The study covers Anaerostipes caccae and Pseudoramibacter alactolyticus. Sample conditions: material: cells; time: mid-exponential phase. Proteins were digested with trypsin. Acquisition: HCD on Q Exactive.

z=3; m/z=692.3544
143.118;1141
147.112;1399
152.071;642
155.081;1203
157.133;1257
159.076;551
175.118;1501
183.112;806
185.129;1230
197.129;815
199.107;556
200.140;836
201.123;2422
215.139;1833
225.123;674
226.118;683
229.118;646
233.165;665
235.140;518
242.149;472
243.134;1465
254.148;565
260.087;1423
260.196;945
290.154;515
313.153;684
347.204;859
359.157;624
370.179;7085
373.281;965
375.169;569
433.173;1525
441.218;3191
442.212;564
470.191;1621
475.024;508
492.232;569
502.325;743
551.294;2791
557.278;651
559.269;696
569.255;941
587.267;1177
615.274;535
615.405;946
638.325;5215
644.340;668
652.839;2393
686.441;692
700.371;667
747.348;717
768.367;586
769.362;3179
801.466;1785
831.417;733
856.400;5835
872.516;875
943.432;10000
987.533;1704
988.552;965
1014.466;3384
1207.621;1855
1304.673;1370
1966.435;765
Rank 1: EVSDGVIAPGYDADALEILK
Estimated confidence: 0.90
Chemical formula: C92H147N21O33
Mass error: -2.7 ppm
Explained intensity: 29%
Backbone bonds with an ion: 13 of 19
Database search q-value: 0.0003
Neutral mass: 2074.041 Da
Interpreted peaks: 147.112: y1, 260.196: y2, 373.281: y3, 502.325: y4, 615.405: y5, 686.441: y6, 801.466: y7, 872.516: y8, 987.533: y9, 1207.621: y11, 1304.673: y12, 652.839: y12++, 229.118: b2, 587.267: b6, 470.191: b5-H2O, 569.255: b6-H2O, 201.123: a2, 559.269: a6, 226.118: internal-APG, 260.087: internal-SDG, 359.157: internal-VSDG, 433.173: internal-PGYD